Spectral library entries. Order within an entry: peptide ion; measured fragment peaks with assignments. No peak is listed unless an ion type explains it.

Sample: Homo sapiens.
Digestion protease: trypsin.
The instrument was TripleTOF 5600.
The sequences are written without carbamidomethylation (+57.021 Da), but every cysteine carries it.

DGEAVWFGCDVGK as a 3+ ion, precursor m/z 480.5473
```
(120.083, 18.6) "Imm-F";
(133.044, 11.9) "Imm-C(cam)";
(159.092, 15.9) "Imm-W";
(204.133, 13.2) "y2";
(302.095, 10.5) "b3";
(303.203, 13.1) "y3";
(333.085, 11.8) "GCD internal";
(373.129, 13.2) "b4";
(391.685, 10.5) "y7^2";
(418.228, 10.8) "y4";
(472.207, 18.7) "b5";
(578.269, 18.4) "y5";
(635.289, 100.0) "y6";
(658.291, 21.5) "b6";
(782.351, 48.0) "y7";
(968.424, 10.8) "y8"
```
Confidence: 0.99

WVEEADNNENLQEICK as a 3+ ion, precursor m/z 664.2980
```
(86.095, 30.5) "Imm-L/I";
(159.090, 30.3) "Imm-W";
(258.160, 37.6) "a2";
(286.153, 65.3) "b2";
(301.113, 31.8) "ADN internal";
(307.139, 100.0) "y2";
(420.235, 36.0) "y3";
(531.250, 24.8) "y4-18";
(544.250, 26.0) "b4";
(615.277, 26.6) "b5";
(660.309, 22.2) "y5-17";
(677.336, 59.3) "y5";
(790.426, 44.4) "y6";
(904.456, 57.0) "y7";
(958.394, 25.9) "b8";
(1033.496, 27.9) "y8"
```
Confidence: 0.99